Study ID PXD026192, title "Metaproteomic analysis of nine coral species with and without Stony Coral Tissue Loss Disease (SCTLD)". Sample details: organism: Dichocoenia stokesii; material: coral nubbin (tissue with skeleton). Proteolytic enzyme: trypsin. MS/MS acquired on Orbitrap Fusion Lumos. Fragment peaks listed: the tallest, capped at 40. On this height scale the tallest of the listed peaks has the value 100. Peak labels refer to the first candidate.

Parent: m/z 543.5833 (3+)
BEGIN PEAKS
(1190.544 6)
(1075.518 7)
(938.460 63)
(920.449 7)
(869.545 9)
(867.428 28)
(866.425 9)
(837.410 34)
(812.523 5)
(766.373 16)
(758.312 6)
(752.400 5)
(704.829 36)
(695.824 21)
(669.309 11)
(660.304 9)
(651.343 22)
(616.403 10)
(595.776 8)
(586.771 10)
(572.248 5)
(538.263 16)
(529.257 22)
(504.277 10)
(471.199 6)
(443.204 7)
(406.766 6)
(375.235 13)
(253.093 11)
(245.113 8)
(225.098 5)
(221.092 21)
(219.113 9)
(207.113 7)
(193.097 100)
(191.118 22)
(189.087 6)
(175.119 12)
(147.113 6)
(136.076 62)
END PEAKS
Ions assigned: imm(Y) at 136.08, y1 at 175.12, int. AF-CO at 191.12, a2 at 193.10, int. AF at 219.11, b2 at 221.09, int. N[Deamidated]H-CO at 225.10, int. N[Deamidated]H at 253.09, y3 at 375.24, int. AFN[Deamidated]H at 471.20, y4 at 504.28, y9-H2O++ at 529.26, y9++ at 538.26, y10-H2O++ at 586.77, y10++ at 595.78, y5 at 651.34, y11-H2O++ at 660.30, y11++ at 669.31, y12-H2O++ at 695.82, y12++ at 704.83, y6 at 766.37, y7 at 837.41, y8-H2O at 920.45, y8 at 938.46, y9 at 1075.52, y10 at 1190.54
Top hit: GYAFN[Deamidated]HTADFETVR - 0.99
Modified residues: deamidation on N5; Calculated mass: 1627.7267 Da; Mass error: +0.8 ppm; Intensity explained: 83%; Backbone bonds with an ion: 11 of 13; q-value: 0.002; Neutral mass: 1627.728 Da; Residues whose order the peaks leave open: G1-Y2, T12-V13